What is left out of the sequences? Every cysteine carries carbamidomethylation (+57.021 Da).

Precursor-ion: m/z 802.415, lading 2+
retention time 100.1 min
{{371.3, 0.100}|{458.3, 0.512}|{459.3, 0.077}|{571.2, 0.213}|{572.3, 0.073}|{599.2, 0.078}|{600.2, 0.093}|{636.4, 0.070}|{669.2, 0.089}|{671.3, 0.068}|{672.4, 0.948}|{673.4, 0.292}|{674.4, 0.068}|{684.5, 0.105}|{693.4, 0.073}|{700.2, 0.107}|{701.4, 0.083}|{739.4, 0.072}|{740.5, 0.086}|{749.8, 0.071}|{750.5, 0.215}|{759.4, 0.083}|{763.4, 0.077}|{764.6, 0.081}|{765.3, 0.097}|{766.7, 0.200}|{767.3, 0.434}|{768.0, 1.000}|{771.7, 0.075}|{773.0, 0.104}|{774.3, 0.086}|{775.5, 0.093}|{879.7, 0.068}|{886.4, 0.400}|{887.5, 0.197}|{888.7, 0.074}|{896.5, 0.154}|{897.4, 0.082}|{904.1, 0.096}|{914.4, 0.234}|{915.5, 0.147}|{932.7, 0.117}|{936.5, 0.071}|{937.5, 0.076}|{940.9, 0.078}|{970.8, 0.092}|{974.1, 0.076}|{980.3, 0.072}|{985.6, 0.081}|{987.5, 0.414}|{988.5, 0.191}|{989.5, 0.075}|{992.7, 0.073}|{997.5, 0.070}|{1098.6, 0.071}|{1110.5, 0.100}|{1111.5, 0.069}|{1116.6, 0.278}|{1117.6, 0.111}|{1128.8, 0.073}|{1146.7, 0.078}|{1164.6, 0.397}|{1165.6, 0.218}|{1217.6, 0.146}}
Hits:
- VTDATETTITISWR(+10), almost certain, 99%
PTMs: a heavy SILAC label on R14
Share of listed intensity explained: 43%
Taxon: Homo sapiens
Observed mass: 1602.815 Da
Order not shown by the fragments: V1-A4, T8-I9, S12-R14
Peaks accounted for: {"y3": 458.3, "y4": 571.2, "y5": 672.4, "y7": 886.4, "y8": 987.5, "y9": 1116.6, "y10": 1217.6, "b11": 1146.7, "y9-H2O": 1098.6, "b6-H2O": 599.2, "b9-H2O": 914.4, "y3 isotope": 459.3, "y4 isotope": 572.3, "y5 isotope": 673.4, "y7 isotope": 887.5, "b9-H2O isotope": 915.5, "y8 isotope": 988.5, "y9 isotope": 1117.6}

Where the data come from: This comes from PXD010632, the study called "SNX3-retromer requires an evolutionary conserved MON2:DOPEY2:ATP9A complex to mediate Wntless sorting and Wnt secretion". In terms of species, the sample is from Homo sapiens. Sample details: strain: RPE-1; material: cell lysate; extract: GFP nanotrap immunoprecipitation; silac channels: GFP (light), GFP-SNX3 (medium), GFP-SNX12 (heavy). Protease for the digest: trypsin. MS instrument: LTQ Orbitrap Velos | fragmentation: CID. Fragment masses are of low resolution, good to about 0.5 m/z.